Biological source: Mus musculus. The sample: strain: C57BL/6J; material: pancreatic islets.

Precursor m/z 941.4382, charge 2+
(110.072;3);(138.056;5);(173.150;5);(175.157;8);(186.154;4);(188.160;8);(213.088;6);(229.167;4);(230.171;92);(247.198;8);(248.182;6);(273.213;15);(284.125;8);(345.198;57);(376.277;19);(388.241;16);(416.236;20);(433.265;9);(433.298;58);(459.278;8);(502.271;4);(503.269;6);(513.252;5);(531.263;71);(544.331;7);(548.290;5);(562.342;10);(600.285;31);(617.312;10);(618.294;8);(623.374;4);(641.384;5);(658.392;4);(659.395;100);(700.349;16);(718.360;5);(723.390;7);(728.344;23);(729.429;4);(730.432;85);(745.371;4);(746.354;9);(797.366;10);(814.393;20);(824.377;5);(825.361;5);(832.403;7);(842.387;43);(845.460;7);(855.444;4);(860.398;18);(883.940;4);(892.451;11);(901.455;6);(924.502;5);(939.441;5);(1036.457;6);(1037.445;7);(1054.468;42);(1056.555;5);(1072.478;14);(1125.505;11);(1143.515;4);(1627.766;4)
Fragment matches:
ion	m/z
y1 +K(tmt)	376.277
y2 +G	433.298
y3 +E	562.342
y4 +P	659.395
y5 +A	730.432
y6 +D	845.460
y8 +NP	1056.555
b1 +(tmt)-D	345.198
b2 +A	416.236
b3 +D	531.263
y3-H2O	544.331
y4-H2O	641.384
y7-H2O	924.502
b3-H2O	513.252
b4-H3PO4	600.285
b5-H3PO4	728.344
b6-H3PO4	842.387
b7-H3PO4	939.441
b8-H3PO4	1054.468
b9-H3PO4	1125.505
a2	388.241
a3	503.269
prec-H3PO4++	892.451
int. PD	213.088
int. PDA	284.125
intact tag	230.171
Possible identities:
1) (tmt)-DADS(ph)QNPDAPEGK(tmt) [very high]
Elemental formula: C69[13C]8H123N18[15N]2O32P
Source protein: Coatomer subunit alpha (Copa, Q8CIE6)
Species: Mus musculus
Order not shown by the fragments: S4-Q5, N6-P7